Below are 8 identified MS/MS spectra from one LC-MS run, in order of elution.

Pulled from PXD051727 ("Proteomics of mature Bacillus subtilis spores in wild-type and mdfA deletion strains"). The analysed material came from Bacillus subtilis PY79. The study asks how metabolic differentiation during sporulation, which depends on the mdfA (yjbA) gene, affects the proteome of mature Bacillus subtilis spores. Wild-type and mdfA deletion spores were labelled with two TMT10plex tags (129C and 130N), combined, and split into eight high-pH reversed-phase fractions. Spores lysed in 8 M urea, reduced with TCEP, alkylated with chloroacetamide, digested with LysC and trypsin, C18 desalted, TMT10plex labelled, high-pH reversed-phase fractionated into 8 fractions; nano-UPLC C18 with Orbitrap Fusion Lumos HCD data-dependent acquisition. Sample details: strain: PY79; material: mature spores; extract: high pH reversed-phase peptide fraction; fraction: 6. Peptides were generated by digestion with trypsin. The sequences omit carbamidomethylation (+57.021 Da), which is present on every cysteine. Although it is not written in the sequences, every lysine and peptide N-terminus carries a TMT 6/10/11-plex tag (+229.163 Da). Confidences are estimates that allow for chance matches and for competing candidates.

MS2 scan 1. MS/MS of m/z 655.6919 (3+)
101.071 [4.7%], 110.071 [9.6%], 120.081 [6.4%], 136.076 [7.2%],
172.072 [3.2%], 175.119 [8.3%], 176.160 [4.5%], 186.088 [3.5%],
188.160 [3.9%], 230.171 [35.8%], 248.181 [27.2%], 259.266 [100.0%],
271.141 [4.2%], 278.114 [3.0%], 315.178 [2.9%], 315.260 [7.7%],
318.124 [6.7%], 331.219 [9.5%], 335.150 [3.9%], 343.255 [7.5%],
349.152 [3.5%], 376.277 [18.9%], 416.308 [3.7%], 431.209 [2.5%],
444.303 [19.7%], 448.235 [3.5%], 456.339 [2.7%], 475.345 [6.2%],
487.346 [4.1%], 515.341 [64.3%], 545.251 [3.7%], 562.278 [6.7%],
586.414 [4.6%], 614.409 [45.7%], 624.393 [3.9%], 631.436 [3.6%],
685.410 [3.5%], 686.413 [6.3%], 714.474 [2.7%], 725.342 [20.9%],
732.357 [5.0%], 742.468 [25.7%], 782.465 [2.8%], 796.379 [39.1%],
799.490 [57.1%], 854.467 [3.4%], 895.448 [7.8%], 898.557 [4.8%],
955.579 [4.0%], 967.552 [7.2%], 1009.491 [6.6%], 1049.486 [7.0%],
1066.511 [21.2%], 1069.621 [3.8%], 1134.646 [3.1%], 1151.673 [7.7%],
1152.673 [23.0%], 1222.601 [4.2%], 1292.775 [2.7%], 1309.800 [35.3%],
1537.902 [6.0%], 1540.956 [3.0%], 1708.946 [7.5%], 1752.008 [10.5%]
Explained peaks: 101.071 -> imm. Q, 136.076 -> imm. Y, 172.072 -> int GN, 175.119 -> y1, 186.088 -> int QG, 230.171 -> whole tag, 271.141 -> int VGN, 278.114 -> int YN, 318.124 -> y2-NH3, 331.219 -> b1, 335.150 -> y2, 349.152 -> int AYN, 416.308 -> a2, 431.209 -> y3-NH3, 444.303 -> b2, 448.235 -> y3, 487.346 -> a3, 515.341 -> b3, 545.251 -> y4-NH3, 562.278 -> y4, 586.414 -> a4, 614.409 -> b4, 714.474 -> a5, 725.342 -> y5, 742.468 -> b5, 782.465 -> b6-NH3, 796.379 -> y6, 799.490 -> b6, 895.448 -> y7, 898.557 -> b7, 955.579 -> b8, 1009.491 -> y8, 1049.486 -> y9-NH3, 1066.511 -> y9, 1069.621 -> b9, 1151.673 -> b10-NH3, 1152.673 -> b10-NH3 13C, 1222.601 -> y11
Proposed peptide: TIAVQGVGNVAYNLCR picked at isotope +1 - high, 99%

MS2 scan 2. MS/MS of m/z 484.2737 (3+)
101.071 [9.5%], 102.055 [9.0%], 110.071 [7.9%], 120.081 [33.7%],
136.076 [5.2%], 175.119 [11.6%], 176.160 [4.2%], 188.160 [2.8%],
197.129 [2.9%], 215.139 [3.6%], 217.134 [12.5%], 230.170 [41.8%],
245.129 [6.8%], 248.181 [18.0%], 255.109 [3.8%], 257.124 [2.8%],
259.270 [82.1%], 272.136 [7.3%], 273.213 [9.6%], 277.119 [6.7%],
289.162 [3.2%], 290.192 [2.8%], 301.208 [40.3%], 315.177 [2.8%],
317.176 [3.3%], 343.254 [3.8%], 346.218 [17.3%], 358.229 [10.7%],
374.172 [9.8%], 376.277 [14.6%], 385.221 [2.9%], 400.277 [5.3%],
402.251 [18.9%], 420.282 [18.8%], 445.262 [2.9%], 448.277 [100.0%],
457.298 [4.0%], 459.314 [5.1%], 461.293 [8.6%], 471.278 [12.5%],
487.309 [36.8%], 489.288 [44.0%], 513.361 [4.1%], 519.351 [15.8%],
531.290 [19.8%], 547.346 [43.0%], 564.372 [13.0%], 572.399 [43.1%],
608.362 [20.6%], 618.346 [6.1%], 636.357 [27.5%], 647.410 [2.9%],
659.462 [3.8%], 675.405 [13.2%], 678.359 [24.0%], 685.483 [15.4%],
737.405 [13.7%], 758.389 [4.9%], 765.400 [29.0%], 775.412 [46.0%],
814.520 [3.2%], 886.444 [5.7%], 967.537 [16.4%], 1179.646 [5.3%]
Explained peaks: 101.071 -> imm. Q, 102.055 -> imm. E, 120.081 -> imm. F, 175.119 -> y1, 217.134 -> int PF-CO, 230.170 -> whole tag, 245.129 -> int PF, 272.136 -> y2-NH3, 273.213 -> a1, 277.119 -> int FE, 289.162 -> y2, 301.208 -> b1, 374.172 -> int PFE, 385.221 -> y3-NH3, 402.251 -> y3, 420.282 -> a2, 448.277 -> b2, 519.351 -> a3, 531.290 -> y4, 547.346 -> b3, 647.410 -> a4, 675.405 -> b4, 678.359 -> y5, 758.389 -> y6-NH3, 775.412 -> y6, 886.444 -> y7-NH3
Proposed peptide: AFVQPFELNR picked at isotope +1 - high, 99%

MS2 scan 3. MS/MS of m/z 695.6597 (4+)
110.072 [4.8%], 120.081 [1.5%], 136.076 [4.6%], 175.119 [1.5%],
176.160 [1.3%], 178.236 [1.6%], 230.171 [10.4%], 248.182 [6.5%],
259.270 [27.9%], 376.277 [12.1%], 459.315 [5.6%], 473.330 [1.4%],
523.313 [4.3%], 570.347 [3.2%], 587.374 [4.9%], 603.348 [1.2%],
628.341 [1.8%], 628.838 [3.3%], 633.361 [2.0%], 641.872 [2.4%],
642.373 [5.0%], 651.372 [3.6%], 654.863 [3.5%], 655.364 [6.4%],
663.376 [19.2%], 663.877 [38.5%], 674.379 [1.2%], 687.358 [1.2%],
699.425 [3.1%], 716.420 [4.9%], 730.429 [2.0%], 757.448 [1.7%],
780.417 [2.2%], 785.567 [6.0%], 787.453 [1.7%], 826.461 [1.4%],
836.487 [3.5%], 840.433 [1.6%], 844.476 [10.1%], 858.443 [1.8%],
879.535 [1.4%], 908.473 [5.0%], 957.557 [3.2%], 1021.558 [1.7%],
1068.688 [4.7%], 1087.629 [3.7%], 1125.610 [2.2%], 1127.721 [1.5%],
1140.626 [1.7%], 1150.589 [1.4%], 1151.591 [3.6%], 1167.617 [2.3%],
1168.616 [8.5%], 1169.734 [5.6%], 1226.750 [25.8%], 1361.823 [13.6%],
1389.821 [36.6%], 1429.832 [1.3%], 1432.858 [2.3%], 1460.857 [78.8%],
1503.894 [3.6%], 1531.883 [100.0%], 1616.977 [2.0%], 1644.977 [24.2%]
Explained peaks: 136.076 -> imm. Y, 230.171 -> whole tag, 376.277 -> y1, 459.315 -> y2-CH4SO, 523.313 -> y2, 587.374 -> y3-CH4SO, 633.361 -> y3-H2O, 651.372 -> y3, 716.420 -> y4-CH4SO, 757.448 -> b11-H2O^2, 780.417 -> y4, 785.567 -> b3, 787.453 -> y5-CH4SO, 844.476 -> y6-CH4SO, 879.535 -> b13^2, 908.473 -> y6, 957.557 -> y7-CH4SO, 1021.558 -> y7, 1068.688 -> b6, 1169.734 -> b7, 1226.750 -> b8, 1361.823 -> a9, 1389.821 -> b9, 1432.858 -> a10, 1460.857 -> b10, 1503.894 -> a11, 1531.883 -> b11, 1616.977 -> a12, 1644.977 -> b12
Proposed peptide: VKVPGETGYAALLLGAEQM[Oxidation]K picked at isotope +1 - high, 99%

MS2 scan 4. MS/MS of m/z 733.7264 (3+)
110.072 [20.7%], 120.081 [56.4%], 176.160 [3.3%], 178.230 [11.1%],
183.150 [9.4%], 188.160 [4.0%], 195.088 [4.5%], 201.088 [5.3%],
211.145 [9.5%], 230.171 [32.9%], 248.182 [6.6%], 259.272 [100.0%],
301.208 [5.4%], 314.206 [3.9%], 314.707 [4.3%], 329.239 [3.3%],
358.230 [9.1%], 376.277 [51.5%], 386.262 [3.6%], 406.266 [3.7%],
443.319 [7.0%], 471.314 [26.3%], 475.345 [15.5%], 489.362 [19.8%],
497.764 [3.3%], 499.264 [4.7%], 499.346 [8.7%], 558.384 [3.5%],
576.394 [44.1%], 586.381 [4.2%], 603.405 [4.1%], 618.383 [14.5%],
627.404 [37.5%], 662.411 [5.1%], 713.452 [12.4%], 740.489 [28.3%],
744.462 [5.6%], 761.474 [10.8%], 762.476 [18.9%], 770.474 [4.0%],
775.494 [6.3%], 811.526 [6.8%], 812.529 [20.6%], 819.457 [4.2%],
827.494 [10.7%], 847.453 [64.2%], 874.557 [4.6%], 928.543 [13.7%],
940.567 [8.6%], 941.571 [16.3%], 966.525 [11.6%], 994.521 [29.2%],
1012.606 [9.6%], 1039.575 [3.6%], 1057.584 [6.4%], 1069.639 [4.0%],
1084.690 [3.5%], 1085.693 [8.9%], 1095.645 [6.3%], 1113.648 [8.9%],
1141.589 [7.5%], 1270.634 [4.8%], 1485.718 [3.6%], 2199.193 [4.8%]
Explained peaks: 110.072 -> imm. H, 120.081 -> imm. F, 195.088 -> int GH, 230.171 -> whole tag, 301.208 -> b1, 358.230 -> b2, 376.277 -> y1, 443.319 -> a3, 471.314 -> b3, 489.362 -> y2, 558.384 -> y3-H2O, 576.394 -> y3, 618.383 -> b4, 713.452 -> y4, 770.474 -> y5, 819.457 -> a6, 827.494 -> y6, 847.453 -> b6, 928.543 -> y7, 966.525 -> a7, 994.521 -> b7, 1039.575 -> y8-H2O, 1057.584 -> y8, 1141.589 -> b8, 1270.634 -> b9, 1485.718 -> b12
Proposed peptide: AGIFDNFFETGGHSLK picked at isotope +1 - high, 99%

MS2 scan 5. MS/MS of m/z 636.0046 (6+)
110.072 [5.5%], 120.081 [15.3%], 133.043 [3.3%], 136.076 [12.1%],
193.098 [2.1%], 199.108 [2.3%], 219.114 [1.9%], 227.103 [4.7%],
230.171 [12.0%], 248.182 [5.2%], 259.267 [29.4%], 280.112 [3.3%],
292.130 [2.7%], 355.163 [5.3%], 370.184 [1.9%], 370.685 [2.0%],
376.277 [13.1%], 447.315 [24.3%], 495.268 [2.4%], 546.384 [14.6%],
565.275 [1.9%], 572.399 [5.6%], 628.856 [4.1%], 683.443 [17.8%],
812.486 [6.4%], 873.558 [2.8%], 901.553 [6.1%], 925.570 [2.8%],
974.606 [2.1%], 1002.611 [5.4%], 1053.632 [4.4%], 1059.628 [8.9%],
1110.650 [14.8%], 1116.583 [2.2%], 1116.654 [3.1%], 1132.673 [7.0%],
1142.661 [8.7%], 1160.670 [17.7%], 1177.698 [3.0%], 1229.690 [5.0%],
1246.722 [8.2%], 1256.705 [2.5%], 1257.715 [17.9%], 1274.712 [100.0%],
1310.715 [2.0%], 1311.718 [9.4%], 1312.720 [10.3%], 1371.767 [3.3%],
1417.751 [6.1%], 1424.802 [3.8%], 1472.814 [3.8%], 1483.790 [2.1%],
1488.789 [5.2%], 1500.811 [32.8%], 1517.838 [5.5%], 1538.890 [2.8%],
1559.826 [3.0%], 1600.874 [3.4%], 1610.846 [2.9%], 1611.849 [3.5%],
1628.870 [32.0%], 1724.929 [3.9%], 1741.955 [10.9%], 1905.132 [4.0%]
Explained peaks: 110.072 -> imm. H, 120.081 -> imm. F, 133.043 -> imm. C(cam), 136.076 -> imm. Y, 199.108 -> int PE-CO, 219.114 -> int FA, 227.103 -> int PE, 230.171 -> whole tag, 292.130 -> int AGY, 355.163 -> int PEQ, 376.277 -> y1, 447.315 -> y2, 546.384 -> y3, 628.856 -> b8-H2O^2, 683.443 -> y4, 812.486 -> y5, 873.558 -> a4, 901.553 -> b4, 925.570 -> y6, 974.606 -> a5, 1002.611 -> b5, 1053.632 -> y8, 1059.628 -> b6, 1110.650 -> y9, 1132.673 -> a7, 1142.661 -> b7-H2O, 1160.670 -> b7, 1246.722 -> a8, 1256.705 -> b8-H2O, 1257.715 -> y10, 1274.712 -> b8, 1371.767 -> b9, 1417.751 -> y11, 1472.814 -> a10, 1483.790 -> b10-NH3, 1488.789 -> y12, 1500.811 -> b10, 1559.826 -> y13, 1600.874 -> a11, 1610.846 -> b11-H2O, 1611.849 -> b11-NH3, 1628.870 -> b11, 1724.929 -> b12-NH3, 1741.955 -> b12
Proposed peptide: KEGQTGTNPEQLFAAGYAACFGGALEHVAK picked at isotope +1 - high, 99%

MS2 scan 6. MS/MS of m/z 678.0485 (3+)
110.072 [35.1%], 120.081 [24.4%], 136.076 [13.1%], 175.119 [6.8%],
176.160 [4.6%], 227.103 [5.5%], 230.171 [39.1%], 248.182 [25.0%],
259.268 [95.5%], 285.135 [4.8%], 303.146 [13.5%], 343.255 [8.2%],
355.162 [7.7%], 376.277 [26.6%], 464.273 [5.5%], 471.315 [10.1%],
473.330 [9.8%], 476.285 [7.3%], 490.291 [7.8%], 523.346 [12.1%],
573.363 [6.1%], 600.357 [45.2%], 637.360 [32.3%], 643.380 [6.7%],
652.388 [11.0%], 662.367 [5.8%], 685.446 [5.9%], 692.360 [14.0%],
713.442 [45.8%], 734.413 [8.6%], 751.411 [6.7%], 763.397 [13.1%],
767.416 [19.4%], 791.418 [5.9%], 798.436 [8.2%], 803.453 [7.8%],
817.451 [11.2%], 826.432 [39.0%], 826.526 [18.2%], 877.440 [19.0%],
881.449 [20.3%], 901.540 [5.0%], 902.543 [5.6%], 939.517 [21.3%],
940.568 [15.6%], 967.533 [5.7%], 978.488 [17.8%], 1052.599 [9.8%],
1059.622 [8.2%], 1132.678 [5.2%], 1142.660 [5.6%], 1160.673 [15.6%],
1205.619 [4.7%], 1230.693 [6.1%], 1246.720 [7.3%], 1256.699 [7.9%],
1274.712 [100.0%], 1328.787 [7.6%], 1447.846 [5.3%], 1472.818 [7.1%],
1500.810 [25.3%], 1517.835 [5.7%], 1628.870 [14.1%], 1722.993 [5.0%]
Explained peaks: 175.119 -> y1, 230.171 -> whole tag, 343.255 -> b1, 471.315 -> b2, 476.285 -> y4, 600.357 -> b3, 685.446 -> a4, 692.360 -> y6, 713.442 -> b4, 763.397 -> y7, 826.526 -> b5, 877.440 -> y8, 940.568 -> b6, 978.488 -> y9, 1205.619 -> y11
Proposed peptide: IQELINLTNASESTIR picked at isotope +1 - high, 99%

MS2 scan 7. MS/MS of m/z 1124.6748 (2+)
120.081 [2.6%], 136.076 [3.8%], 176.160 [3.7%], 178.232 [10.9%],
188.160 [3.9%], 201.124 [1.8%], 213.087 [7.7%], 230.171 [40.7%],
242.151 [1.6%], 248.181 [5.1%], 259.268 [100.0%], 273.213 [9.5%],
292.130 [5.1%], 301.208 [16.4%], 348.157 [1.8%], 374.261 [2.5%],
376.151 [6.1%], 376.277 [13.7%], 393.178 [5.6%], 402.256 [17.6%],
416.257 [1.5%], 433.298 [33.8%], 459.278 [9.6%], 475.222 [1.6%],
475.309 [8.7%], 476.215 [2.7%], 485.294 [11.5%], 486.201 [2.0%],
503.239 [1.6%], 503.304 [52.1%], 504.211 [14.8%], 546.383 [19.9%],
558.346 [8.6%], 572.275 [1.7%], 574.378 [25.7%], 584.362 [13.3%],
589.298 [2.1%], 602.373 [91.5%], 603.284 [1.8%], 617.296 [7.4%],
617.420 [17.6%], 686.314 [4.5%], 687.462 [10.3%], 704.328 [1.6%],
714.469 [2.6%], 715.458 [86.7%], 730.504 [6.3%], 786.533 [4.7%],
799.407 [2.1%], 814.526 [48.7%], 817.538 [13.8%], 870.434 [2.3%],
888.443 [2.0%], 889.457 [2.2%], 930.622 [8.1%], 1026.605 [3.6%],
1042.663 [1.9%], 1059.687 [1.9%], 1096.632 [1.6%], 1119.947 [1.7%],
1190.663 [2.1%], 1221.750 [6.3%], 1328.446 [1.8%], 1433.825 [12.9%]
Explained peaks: 136.076 -> imm. Y, 201.124 -> int TV, 213.087 -> int PD, 230.171 -> whole tag, 242.151 -> int QL, 273.213 -> a1, 292.130 -> int YQ, 301.208 -> b1, 374.261 -> a2, 376.151 -> int PDY, 376.277 -> y1, 402.256 -> b2, 433.298 -> y2, 475.222 -> int VPDY, 475.309 -> a3, 485.294 -> b3-H2O, 503.304 -> b3, 504.211 -> int PDYQ, 546.383 -> y3, 574.378 -> a4, 584.362 -> b4-H2O, 602.373 -> b4, 617.296 -> int PDYQL, 617.420 -> y4, 687.462 -> a5, 704.328 -> int PDYQLS, 715.458 -> b5, 730.504 -> y5, 786.533 -> a6, 814.526 -> b6, 817.538 -> y6, 930.622 -> y7, 1026.605 -> b8, 1221.750 -> y9, 1433.825 -> y11
Proposed peptide: ATTVIVPDYQLSLAIGK picked at isotope +1 - high, 99%

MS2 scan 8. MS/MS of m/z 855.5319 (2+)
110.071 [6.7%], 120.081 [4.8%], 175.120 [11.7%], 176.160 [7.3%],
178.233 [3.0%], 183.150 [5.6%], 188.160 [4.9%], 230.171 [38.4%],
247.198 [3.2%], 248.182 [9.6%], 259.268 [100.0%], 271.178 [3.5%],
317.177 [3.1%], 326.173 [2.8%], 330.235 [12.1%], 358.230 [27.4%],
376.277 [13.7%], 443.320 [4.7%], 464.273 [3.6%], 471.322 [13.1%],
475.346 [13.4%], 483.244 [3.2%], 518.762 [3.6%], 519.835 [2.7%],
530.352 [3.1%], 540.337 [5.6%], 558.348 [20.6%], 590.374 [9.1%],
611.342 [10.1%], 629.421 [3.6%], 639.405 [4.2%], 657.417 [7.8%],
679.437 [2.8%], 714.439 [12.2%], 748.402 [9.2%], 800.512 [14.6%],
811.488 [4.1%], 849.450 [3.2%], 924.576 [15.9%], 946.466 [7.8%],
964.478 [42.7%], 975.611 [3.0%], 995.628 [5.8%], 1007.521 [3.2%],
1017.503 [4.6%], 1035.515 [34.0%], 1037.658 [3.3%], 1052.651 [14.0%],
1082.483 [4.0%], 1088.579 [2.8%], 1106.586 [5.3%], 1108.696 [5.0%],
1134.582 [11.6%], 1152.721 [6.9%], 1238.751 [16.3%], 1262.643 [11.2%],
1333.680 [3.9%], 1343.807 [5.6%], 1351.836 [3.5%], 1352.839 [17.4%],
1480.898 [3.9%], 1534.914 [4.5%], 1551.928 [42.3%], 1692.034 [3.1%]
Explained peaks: 175.120 -> y1, 230.171 -> whole tag, 271.178 -> y2-NH3, 330.235 -> a1, 358.230 -> b1, 443.320 -> a2, 530.352 -> a3, 540.337 -> b3-H2O, 558.348 -> b3, 629.421 -> a4, 639.405 -> b4-H2O, 657.417 -> b4, 714.439 -> b5, 811.488 -> b6, 924.576 -> b7, 995.628 -> y9, 1037.658 -> b8, 1052.651 -> y10, 1108.696 -> b9, 1238.751 -> y12, 1351.836 -> y13, 1352.839 -> y13 13C
Proposed peptide: QLSVGPLLAEAIIR picked at isotope +1 - high, 99%